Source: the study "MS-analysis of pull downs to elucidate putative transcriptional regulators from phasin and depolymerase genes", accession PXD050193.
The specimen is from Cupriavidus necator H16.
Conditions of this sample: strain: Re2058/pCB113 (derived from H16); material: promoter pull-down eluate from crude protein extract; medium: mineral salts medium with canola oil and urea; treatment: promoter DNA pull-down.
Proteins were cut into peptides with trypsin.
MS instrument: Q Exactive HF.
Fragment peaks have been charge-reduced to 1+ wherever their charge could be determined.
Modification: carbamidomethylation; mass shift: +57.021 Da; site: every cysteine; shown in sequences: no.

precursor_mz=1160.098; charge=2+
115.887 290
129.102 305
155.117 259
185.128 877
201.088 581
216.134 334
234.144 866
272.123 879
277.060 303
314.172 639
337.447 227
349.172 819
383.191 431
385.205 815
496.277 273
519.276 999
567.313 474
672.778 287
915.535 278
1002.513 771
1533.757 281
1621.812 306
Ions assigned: y2 +SK = 234.144 | y3 +D = 349.172 | y5 +AV = 519.276 | y9 = 1002.513 | y15 = 1621.812 | b2 +IA = 185.128 | b3 +E = 314.172 | b4 +A = 385.205 | y1-H2O = 129.102 | y2-H2O = 216.134 | b6-H2O = 567.313 | internal AE = 201.088 | internal AEA = 272.123
Interpretation: IAEALSLAEQSGFPTWVAVDSK 90%
PTMs: none
Intensity explained: 77%
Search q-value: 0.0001
Protein match: Small ribosomal subunit protein uS4 (rpsD, Q0K644)
Residues: 156-177